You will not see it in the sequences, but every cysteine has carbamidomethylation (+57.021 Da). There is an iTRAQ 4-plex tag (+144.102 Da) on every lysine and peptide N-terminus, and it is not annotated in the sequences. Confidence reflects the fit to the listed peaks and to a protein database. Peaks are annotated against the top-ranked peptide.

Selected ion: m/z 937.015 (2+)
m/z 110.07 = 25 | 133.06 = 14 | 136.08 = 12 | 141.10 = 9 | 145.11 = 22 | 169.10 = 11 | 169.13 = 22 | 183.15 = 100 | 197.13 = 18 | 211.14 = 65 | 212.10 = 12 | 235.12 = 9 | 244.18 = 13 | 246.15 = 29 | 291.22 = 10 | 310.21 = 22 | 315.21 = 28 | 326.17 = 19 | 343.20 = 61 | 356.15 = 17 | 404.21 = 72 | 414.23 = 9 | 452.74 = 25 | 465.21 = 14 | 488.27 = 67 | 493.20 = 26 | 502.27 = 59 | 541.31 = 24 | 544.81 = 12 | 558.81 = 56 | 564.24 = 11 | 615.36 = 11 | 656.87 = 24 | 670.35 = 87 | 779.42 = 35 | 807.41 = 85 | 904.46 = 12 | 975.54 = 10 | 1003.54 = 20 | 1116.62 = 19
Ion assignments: {"183.15": "PL-CO internal", "670.35": "b5", "807.41": "b6", "211.14": "PL internal", "343.20": "y3", "502.27": "b8++", "558.81": "b9++", "779.42": "a6", "246.15": "y2", "315.21": "b2", "493.20": "PEEH internal", "110.07": "immonium H", "656.87": "b11-H2O++", "541.31": "b4", "310.21": "PVL internal", "169.13": "PV-CO internal", "145.11": "cleaved tag", "1003.54": "b8", "326.17": "y3-NH3", "1116.62": "b9", "197.13": "PV internal", "356.15": "PEE internal", "133.06": "y1", "244.18": "b1", "904.46": "b7", "169.10": "AP internal", "615.36": "b10++", "975.54": "a8", "141.10": "AP-CO internal", "414.23": "y4", "235.12": "HP internal"}
First choice: VAPEEHPVLLTEAPLN, confident
Modified residues: only the fixed ones | Explained intensity: 80% | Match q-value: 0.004 | Peptide ends: one end was not made by the enzyme

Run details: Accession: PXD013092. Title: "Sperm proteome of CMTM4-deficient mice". Sample source (organism): Mus musculus. Recorded for this sample: material: sperm; itraq mix: Cmtm4 knockout and wild type. enzyme=trypsin. Mass spectrometer: Q Exactive.